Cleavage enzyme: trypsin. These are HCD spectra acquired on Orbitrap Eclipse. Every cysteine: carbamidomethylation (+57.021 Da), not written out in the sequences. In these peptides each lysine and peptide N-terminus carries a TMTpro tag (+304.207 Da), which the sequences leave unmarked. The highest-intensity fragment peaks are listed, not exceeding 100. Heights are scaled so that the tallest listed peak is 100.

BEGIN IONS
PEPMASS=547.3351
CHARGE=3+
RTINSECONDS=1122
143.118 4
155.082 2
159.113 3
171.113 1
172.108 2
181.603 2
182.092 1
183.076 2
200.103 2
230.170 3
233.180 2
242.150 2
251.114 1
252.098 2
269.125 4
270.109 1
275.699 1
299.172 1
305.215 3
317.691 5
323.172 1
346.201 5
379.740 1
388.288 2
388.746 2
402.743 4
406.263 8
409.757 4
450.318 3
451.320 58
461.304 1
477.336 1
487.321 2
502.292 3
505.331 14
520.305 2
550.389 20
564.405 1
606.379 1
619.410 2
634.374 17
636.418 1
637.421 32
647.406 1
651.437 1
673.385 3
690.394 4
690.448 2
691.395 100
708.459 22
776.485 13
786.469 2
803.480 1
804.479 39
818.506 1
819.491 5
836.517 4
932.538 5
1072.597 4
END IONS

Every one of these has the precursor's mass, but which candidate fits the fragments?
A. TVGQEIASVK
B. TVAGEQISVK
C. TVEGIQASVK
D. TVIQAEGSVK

C. Looking at matched b and y ions, we get 8 for A, 6 for B, 12 for C and 6 for D.

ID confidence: 99%
Assigned peaks: int. GI-CO = 143.118; int. GI = 171.113; int. QA-CO = 172.108; int. QA = 200.103; int. IQ = 242.150; y2(2+) = 275.699; int. GIQ = 299.172; cleaved tag = 305.215; b1 = 406.263; y5-H2O(2+) = 409.757; y1 = 451.320; a2 = 477.336; b2-H2O = 487.321; b2 = 505.331; y2 = 550.389; a3 = 606.379; y3-H2O = 619.410; b3 = 634.374; y3 = 637.421; b4-H2O = 673.385; y4-H2O = 690.448; b4 = 691.395; y4 = 708.459; a5 = 776.485; b5-H2O = 786.469; b5 = 804.479; y5-H2O = 818.506; y5-NH3 = 819.491; y5 = 836.517; b6 = 932.538; b8-H2O = 1072.597